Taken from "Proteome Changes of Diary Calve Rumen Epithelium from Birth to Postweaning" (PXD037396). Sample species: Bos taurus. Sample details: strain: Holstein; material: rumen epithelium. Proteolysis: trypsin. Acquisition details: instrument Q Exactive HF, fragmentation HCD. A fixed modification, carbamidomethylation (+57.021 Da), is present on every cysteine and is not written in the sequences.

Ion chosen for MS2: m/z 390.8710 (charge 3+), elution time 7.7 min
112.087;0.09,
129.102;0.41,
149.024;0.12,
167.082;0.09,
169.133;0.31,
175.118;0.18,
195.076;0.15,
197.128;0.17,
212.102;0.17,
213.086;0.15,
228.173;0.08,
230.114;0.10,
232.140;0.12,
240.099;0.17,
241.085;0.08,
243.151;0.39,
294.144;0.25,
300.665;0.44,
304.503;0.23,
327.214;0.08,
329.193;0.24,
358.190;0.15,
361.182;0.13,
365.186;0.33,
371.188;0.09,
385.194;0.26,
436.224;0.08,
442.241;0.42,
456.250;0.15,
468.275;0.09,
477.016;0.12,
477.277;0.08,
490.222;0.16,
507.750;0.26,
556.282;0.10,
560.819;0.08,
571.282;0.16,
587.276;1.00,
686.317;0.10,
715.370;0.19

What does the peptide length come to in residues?
10 residues.

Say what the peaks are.
175.118 is y1 +R, 329.193 is y3 +GP, 243.151 is y4^2+ +R, 300.665 is y5^2+ +D, 365.186 is y6^2+ +E, 507.750 is y9^2+ +GLD, 327.214 is b3 +RGL, 442.241 is b4 +D, 571.282 is b5 +E, 385.194 is parent-NH3^3+, 112.087 is R-NH3 immonium

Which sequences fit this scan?
1. RGLDEDRGPR 0.99

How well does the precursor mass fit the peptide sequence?
Referenced to the computed m/z of 390.8707, the error is +0.9 ppm.

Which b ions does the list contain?
b3, b4 and b5.

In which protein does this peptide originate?
Eukaryotic translation initiation factor 3 subunit A (EIF3A, A0AAA9S6A7), residues 1040 to 1049.

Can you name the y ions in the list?
y1, y3, y4, y5, y6 and y9.